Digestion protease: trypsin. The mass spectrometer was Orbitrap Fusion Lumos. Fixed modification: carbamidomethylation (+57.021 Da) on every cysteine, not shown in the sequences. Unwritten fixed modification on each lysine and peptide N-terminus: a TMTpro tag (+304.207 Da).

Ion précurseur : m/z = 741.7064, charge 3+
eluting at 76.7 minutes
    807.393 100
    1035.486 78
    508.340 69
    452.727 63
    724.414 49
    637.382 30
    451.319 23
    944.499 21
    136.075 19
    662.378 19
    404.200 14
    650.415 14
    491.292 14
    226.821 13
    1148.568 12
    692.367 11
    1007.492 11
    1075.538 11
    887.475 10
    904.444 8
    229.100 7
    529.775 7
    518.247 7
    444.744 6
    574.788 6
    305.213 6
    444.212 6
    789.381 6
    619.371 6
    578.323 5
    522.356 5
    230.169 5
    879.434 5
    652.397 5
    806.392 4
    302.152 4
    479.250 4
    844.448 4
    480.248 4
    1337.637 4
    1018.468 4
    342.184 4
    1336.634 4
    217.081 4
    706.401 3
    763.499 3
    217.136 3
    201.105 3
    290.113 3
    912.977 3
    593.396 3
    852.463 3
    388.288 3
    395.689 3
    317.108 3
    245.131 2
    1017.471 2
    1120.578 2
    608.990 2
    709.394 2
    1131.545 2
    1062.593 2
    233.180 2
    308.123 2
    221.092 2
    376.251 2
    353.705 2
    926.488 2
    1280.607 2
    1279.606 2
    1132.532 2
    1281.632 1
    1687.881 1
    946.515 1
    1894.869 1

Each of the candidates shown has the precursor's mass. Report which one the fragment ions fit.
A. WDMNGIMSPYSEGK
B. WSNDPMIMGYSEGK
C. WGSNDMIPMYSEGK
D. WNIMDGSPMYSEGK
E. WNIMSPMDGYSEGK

Best fit: B

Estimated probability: 0.99
Matched peaks:
* 451.319 = y1+
* 508.340 = y2+
* 637.382 = y3+
* 724.414 = y4+
* 887.475 = y5+
* 944.499 = y6+
* 1075.538 = y7+
* 491.292 = b1+
* 578.323 = b2+
* 692.367 = b3+
* 807.393 = b4+
* 904.444 = b5+
* 1035.486 = b6+
* 1148.568 = b7+
* 1279.606 = b8+
* 1336.634 = b9+
* 619.371 = y3-H2O+
* 706.401 = y4-H2O+
* 353.705 = y4-H2O++
* 926.488 = y6-H2O+
* 789.381 = b4-H2O+
* 1017.471 = b6-H2O+
* 1018.468 = b6-NH3+
* 1131.545 = b7-NH3+
* 1007.492 = a6+
* 1120.578 = a7+
* 201.105 = int. PM-CO
* 217.081 = int. SE
* 217.136 = int. MI-CO
* 221.092 = int. GY
* 229.100 = int. PM
* 245.131 = int. MI
* 290.113 = int. GYS-H2O
* 302.152 = int. IMG
* 308.123 = int. GYS
* 317.108 = int. SND
* 342.184 = int. PMI
* 136.075 = Y immonium
* 305.213 = tag ion
* 1280.607 = b8+ isotope
* 1337.637 = b9+ isotope